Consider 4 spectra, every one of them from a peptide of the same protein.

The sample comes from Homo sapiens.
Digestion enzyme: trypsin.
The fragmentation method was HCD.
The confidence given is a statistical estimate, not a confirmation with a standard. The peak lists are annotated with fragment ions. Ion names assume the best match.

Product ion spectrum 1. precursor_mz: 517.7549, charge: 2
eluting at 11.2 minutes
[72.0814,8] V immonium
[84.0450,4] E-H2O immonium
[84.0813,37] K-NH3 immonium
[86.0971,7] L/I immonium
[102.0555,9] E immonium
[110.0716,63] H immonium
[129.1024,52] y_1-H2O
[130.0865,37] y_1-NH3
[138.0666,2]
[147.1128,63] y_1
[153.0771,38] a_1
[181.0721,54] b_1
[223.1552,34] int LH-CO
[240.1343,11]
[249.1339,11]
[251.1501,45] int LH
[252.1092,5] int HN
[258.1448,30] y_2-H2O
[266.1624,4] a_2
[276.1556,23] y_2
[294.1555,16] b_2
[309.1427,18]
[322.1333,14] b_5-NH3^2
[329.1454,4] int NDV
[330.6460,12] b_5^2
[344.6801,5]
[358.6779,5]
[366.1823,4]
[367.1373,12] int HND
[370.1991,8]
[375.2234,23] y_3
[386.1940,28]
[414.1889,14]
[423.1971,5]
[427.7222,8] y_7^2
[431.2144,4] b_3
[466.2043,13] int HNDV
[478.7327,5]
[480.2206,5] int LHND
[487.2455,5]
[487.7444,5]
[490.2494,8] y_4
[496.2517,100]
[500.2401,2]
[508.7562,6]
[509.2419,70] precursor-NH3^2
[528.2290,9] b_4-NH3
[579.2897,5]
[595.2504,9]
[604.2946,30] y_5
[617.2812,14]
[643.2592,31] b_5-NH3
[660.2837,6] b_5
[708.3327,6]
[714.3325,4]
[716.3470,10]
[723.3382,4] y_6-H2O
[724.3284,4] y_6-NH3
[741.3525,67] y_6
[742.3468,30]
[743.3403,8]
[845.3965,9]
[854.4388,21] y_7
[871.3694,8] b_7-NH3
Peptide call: [Carbamyl]-HLHNDVEK, 99%

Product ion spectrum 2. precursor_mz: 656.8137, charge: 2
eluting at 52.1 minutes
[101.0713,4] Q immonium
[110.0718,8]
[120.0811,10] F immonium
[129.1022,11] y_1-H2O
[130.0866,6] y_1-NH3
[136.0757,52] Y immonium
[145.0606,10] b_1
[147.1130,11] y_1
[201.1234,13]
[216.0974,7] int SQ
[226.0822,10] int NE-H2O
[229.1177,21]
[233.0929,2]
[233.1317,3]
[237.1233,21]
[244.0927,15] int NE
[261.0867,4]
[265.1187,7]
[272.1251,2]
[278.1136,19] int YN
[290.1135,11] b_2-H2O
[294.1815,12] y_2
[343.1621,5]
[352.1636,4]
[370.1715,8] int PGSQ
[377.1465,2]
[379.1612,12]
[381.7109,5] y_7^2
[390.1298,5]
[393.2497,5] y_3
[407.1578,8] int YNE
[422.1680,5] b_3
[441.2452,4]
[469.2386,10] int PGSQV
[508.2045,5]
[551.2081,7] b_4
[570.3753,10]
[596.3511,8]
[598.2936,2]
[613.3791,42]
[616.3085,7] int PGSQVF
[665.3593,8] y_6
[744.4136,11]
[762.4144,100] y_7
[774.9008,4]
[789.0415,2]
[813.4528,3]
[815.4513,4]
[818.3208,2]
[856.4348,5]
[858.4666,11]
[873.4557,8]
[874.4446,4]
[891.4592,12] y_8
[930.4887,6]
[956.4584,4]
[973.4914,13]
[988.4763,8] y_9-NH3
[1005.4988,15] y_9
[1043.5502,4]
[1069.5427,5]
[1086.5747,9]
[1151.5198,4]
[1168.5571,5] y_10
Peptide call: [Carbamyl]-TYNEPGSQVFK, 99%

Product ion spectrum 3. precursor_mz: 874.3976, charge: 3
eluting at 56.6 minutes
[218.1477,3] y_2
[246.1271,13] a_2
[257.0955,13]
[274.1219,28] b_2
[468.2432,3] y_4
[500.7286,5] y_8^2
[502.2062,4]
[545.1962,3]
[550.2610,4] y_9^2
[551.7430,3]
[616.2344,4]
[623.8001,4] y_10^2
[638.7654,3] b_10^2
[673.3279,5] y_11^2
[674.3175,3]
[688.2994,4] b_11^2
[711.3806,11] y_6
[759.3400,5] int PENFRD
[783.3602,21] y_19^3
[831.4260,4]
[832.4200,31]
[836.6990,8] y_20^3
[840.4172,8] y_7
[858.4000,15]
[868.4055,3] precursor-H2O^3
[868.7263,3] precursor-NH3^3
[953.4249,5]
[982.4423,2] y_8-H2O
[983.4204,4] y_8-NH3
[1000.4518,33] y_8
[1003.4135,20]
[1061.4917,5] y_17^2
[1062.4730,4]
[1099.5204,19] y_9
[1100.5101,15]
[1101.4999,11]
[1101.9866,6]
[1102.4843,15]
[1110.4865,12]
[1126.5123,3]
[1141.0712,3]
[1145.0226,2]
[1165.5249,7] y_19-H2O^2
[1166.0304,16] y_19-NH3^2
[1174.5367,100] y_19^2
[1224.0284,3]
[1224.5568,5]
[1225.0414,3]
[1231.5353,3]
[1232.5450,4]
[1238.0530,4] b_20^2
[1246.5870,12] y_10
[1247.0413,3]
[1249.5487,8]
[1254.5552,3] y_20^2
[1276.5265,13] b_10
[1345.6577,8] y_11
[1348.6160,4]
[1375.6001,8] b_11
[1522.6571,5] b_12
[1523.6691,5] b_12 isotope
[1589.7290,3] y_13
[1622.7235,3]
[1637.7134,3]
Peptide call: LC[Carbamidomethyl]PENFRDEDVFVC[Carbamidomethyl]ESRYSAK, 99%

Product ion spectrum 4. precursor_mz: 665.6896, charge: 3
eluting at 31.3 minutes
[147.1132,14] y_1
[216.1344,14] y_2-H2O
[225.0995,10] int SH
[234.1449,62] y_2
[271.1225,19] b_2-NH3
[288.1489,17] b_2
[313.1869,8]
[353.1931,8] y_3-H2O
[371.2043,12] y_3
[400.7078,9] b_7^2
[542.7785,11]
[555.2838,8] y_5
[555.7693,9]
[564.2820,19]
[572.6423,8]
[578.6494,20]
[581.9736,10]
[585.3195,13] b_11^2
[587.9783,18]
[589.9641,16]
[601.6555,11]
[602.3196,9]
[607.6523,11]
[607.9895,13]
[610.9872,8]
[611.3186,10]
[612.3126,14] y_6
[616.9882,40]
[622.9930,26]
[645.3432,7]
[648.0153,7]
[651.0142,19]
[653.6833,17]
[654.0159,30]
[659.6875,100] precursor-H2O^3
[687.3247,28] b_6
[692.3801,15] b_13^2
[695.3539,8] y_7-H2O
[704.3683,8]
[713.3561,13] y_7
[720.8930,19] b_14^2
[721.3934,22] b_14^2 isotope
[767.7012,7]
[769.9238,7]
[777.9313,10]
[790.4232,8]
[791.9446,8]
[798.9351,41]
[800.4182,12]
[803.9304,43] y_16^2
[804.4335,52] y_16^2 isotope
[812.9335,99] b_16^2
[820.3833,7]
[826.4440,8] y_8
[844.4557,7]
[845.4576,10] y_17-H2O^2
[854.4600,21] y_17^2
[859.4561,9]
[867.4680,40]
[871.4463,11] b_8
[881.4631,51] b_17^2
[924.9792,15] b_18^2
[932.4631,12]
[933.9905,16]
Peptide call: MRTPSNLAAARLTGPSHSK, 99%

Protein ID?
Protein polybromo-1 (PBRM1, Q86U86).